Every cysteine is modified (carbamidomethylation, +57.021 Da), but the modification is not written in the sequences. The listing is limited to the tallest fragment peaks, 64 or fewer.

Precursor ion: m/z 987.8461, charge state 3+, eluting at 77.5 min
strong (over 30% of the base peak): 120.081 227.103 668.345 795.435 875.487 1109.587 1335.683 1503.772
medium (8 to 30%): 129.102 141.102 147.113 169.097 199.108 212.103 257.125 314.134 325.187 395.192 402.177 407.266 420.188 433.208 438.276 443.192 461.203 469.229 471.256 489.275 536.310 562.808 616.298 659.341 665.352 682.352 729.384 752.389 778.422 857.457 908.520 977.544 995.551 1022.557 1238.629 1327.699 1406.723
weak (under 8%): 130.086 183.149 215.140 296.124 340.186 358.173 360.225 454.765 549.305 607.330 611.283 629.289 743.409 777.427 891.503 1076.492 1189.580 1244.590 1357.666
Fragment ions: y1+ = 147.113, y3+ = 407.266, y4+ = 536.310, y5+ = 665.352, y7+ = 875.487, y8+ = 1022.557, y9+ = 1109.587, y10+ = 1238.629, y11+ = 1335.683, y11++ = 668.345, y12+ = 1406.723, y13+ = 1503.772, y13++ = 752.389, b2+ = 215.140, b4+ = 471.256, b6+ = 682.352, b7+ = 795.435, b8+ = 908.520, b9+ = 995.551, b13+ = 1327.699, y1-H2O+ = 129.102, y1-NH3+ = 130.086, y11-H2O++ = 659.341, b3-H2O+ = 325.187, b7-H2O+ = 777.427, b9-H2O+ = 977.544, int PA-CO = 141.102, int PA = 169.097, int PE-CO = 199.108, int PN = 212.103, int PE = 227.103, int QQ = 257.125, int PES-H2O = 296.124, int PES = 314.134, int PIE = 340.186, int TQQ = 358.173, int PAPE = 395.192, int PESF = 461.203, int PIEE = 469.229, int PIEEF = 616.298, int PAPESF = 629.289, int PIEEFI = 729.384, imm F = 120.081
Sequences that fit:
- LTQQPNIISFAGGMPAPESFPIEEFIK: 0.90
Mods: none; Backbone bonds with an ion: 18 of 26; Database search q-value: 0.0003

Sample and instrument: Protease used: trypsin. MS/MS on Orbitrap Exploris 480, fragmentation by HCD.